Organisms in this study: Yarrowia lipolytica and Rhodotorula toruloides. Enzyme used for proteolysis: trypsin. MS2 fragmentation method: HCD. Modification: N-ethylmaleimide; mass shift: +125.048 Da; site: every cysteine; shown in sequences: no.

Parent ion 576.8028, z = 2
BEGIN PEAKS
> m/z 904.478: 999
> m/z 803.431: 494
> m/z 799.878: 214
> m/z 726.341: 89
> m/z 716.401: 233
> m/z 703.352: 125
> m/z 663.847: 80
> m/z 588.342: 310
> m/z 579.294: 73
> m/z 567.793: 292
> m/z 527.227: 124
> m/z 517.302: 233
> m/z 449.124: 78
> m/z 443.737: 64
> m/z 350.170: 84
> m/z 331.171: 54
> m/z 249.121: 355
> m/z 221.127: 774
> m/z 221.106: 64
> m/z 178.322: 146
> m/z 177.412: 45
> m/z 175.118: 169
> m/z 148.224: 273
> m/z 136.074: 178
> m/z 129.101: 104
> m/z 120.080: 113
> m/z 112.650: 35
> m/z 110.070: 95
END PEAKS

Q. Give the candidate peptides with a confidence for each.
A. TFTSQASLAAR
Posterior probability: 99%
Next best: none found

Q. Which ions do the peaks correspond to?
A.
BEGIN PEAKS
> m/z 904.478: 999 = y9
> m/z 803.431: 494 = y8
> m/z 799.878: 214 = ?
> m/z 726.341: 89 = ?
> m/z 716.401: 233 = y7
> m/z 703.352: 125 = ?
> m/z 663.847: 80 = ?
> m/z 588.342: 310 = y6
> m/z 579.294: 73 = ?
> m/z 567.793: 292 = precursor-H2O²⁺
> m/z 527.227: 124 = ?
> m/z 517.302: 233 = y5
> m/z 449.124: 78 = ?
> m/z 443.737: 64 = y9-H2O²⁺
> m/z 350.170: 84 = b3
> m/z 331.171: 54 = ?
> m/z 249.121: 355 = b2
> m/z 221.127: 774 = a2
> m/z 221.106: 64 = ?
> m/z 178.322: 146 = ?
> m/z 177.412: 45 = ?
> m/z 175.118: 169 = y1
> m/z 148.224: 273 = ?
> m/z 136.074: 178 = ?
> m/z 129.101: 104 = ?
> m/z 120.080: 113 = Imm-F
> m/z 112.650: 35 = ?
> m/z 110.070: 95 = ?
END PEAKS

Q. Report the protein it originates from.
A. Isocitrate dehydrogenase [NAD] subunit 1, mitochondrial (Rt10032_c07g3058, A0A511KF91, Rhodotorula toruloides), residues 1328 to 1338; number of other genes with the same peptide: 2.

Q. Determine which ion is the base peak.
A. Ion y9 is the peak at m/z 904.478: the last 9 residues (TSQASLAAR), charge 1+.

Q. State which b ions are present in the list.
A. b2 and b3.